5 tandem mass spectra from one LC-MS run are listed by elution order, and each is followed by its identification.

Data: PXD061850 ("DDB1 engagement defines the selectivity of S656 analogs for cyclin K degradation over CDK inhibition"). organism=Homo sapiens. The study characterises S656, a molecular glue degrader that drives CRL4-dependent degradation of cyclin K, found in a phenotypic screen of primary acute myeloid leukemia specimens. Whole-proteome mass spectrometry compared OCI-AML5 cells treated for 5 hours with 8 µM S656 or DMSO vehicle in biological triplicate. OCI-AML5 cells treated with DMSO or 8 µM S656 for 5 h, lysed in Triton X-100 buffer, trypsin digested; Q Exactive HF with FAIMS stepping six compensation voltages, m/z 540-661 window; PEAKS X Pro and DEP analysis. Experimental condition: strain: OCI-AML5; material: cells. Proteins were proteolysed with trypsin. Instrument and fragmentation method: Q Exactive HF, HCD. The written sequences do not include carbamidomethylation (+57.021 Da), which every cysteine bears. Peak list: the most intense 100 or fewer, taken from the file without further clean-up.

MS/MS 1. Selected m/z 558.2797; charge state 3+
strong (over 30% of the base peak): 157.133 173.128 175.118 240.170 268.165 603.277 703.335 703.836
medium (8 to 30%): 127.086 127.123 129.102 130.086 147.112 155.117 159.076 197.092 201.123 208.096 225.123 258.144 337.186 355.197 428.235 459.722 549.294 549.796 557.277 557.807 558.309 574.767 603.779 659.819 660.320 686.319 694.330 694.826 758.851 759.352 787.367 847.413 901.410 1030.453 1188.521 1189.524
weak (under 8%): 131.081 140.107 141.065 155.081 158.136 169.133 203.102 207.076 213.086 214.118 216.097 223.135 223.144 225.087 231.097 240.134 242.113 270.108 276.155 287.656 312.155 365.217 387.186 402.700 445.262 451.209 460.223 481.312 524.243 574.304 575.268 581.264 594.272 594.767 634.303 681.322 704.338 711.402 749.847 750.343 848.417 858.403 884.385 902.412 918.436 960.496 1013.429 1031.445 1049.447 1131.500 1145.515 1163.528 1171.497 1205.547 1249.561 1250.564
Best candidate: [Delta:H(2)C(2)]-LQSIGTENTEENRR (prob. 0.90)
Precursor mass error: -0.2 ppm
Identified fragments:
131.08,int. GT-CO
140.11,b1
141.07,int. GT-H2O
159.08,int. GT
173.13,int. SI-CO
175.12,y1
201.12,int. SI
203.10,int. TE-CO
213.09,int. TE-H2O
216.10,int. QS
223.14,y3²⁺
231.10,int. TE
240.13,int. SIG-H2O
240.17,a2
258.14,int. SIG
268.17,b2
287.66,y4²⁺
337.19,b3-H2O
355.20,b3
402.70,y6²⁺
428.24,y3-NH3
445.26,y3
451.21,y7-NH3²⁺
459.72,y7²⁺
460.22,y7²⁺ 13C
524.24,y8²⁺
574.30,y4
574.77,y9²⁺
575.27,y9²⁺ 13C
594.27,y10-H2O²⁺
603.28,y10²⁺
603.78,y10²⁺ 13C
659.82,y11²⁺
660.32,y11²⁺ 13C
686.32,y5-NH3
694.33,y12-H2O²⁺
694.83,y12-H2O²⁺ 13C
758.85,y13-NH3²⁺
759.35,y13-NH3²⁺ 13C
787.37,y6-NH3
901.41,y7-NH3
902.41,y7-NH3 13C
918.44,y7
1030.45,y8-NH3
1131.50,y9-NH3
1188.52,y10-NH3
1189.52,y10-NH3 13C
1205.55,y10

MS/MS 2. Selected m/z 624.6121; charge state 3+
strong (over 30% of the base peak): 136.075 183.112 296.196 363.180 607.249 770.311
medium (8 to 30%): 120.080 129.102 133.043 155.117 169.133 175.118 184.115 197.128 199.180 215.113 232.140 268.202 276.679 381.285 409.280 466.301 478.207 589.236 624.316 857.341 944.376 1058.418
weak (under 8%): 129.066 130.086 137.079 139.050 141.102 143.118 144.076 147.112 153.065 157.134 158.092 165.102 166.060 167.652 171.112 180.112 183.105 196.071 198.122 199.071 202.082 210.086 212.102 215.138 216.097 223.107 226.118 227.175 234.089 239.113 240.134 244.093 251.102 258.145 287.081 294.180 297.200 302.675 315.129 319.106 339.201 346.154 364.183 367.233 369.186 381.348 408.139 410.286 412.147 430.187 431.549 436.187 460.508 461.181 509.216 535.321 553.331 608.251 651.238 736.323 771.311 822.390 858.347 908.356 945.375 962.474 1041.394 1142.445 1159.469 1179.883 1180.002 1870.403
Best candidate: [Delta:H(2)C(2)]-VGLIGSCTNSSYEDMGR (prob. 0.90)
Precursor mass error: -2.4 ppm
Identified fragments:
133.04,imm. C(cam)
136.08,imm. Y
137.08,imm. Y 13C
143.12,int. GL-CO
155.12,a2
158.09,y1-NH3
165.10,b2-H2O
171.11,int. GL
175.12,y1
183.11,b2
184.12,b2 13C
199.18,int. LI-CO
202.08,int. NS
215.11,y2-NH3
216.10,int. TN
223.11,int. SY-CO
227.18,int. LI
232.14,y2
240.13,int. IGS-H2O
251.10,int. SY
258.15,int. IGS
268.20,a3
296.20,b3
297.20,b3 13C
346.15,y3-NH3
363.18,y3
364.18,y3 13C
381.29,a4
408.14,int. YED
409.28,b4
410.29,b4 13C
461.18,y4-NH3
466.30,b5
478.21,y4
535.32,b6-H2O
553.33,b6
589.24,y5-H2O
607.25,y5
608.25,y5 13C
770.31,y6
771.31,y6 13C
857.34,y7
858.35,y7 13C
944.38,y8
945.38,y8 13C
1041.39,y9-NH3
1058.42,y9
1142.45,y10-NH3
1159.47,y10

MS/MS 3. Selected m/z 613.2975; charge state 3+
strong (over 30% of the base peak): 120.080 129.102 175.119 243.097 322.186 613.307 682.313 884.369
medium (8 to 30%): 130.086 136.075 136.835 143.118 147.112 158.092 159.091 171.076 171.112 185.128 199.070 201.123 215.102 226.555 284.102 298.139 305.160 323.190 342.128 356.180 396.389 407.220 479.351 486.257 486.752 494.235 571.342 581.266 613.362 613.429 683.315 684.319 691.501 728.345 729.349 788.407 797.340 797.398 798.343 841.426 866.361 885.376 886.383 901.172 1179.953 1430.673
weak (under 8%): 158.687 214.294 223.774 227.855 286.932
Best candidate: [Delta:H(2)C(2)]-TDLEKDIISDTSGDFR (prob. 0.85)
Precursor mass error: -1.9 ppm
Identified fragments:
120.08,imm. F
158.09,y1-NH3
175.12,y1
201.12,int. IS
215.10,a2
243.10,b2
305.16,y2-NH3
322.19,y2
323.19,y2 13C
356.18,b3
486.26,int. DLEK
494.24,y4
581.27,y5
682.31,y6
683.32,y6 13C
728.35,b6
729.35,b6 13C
797.34,y7
798.34,y7 13C
841.43,b7
866.36,y8-H2O
884.37,y8
885.38,y8 13C
886.38,y8 13C2

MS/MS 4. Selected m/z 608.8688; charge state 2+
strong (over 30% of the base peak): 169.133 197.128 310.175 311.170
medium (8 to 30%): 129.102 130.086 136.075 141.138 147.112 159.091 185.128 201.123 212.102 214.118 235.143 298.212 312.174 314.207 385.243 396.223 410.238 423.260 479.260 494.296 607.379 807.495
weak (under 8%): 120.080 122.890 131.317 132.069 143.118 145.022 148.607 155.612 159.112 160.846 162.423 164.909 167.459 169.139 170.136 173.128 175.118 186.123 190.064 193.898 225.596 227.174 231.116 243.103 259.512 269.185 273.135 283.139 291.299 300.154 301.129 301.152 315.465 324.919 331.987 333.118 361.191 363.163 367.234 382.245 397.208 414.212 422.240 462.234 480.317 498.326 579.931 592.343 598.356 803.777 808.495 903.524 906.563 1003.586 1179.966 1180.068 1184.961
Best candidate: [Delta:H(2)C(2)]-VANVSLLALYK (prob. 0.90)
Precursor mass error: +0.3 ppm
Identified fragments:
129.10,y1-H2O
130.09,y1-NH3
136.08,imm. Y
147.11,y1
169.13,a2
170.14,a2 13C
173.13,int. SL-CO
185.13,int. LA
186.12,int. NV-CO
197.13,b2
201.12,int. SL
214.12,int. NV
227.17,int. LL
283.14,int. NVS-H2O
298.21,int. LLA
301.15,int. NVS
310.18,y2
311.17,b3
312.17,b3 13C
314.21,int. SLL
382.25,a4
385.24,int. SLLA
410.24,b4
423.26,y3
479.26,b5-H2O
494.30,y4
592.34,b6-H2O
807.50,y7
808.50,y7 13C
906.56,y8
1003.59,y9-NH3

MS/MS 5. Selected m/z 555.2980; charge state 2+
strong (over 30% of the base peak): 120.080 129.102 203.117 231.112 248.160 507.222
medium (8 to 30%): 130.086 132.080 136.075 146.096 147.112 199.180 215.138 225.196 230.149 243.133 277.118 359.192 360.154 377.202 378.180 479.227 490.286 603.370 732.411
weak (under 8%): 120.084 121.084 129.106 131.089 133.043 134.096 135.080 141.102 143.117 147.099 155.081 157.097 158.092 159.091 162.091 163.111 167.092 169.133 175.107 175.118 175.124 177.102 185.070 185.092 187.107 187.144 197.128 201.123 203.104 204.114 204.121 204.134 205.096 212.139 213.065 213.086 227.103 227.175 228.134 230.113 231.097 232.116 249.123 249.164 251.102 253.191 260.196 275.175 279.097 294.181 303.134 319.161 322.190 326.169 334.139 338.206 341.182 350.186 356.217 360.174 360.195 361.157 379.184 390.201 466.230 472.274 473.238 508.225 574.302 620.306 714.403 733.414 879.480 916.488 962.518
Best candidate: [Delta:H(2)C(2)]-FGFEIIETK (prob. 0.85)
Precursor mass error: +0.9 ppm
Identified fragments:
120.08,imm. F
121.08,imm. F 13C
129.10,y1-H2O
130.09,y1-NH3
131.09,y1-NH3 13C
146.10,a1
147.10,a1 13C
147.11,y1
177.10,int. GF-CO
199.18,int. II-CO
203.10,int. ET-CO
203.12,a2
204.12,a2 13C
205.10,int. GF
213.09,int. ET-H2O
215.14,int. EI-CO
227.18,int. II
230.15,y2-H2O
231.10,int. ET
231.11,b2
232.12,b2 13C
243.13,int. EI
248.16,y2
249.12,int. FE-CO
249.16,y2 13C
277.12,int. FE
334.14,int. GFE
338.21,int. EII-H2O
350.19,a3
356.22,int. EII
359.19,y3-H2O
360.20,y3-H2O 13C
377.20,y3
378.18,b3
379.18,b3 13C
390.20,int. FEI
472.27,y4-H2O
479.23,a4
490.29,y4
507.22,b4
508.23,b4 13C
603.37,y5
620.31,b5
714.40,y6-H2O
732.41,y6
733.41,y6 13C
879.48,y7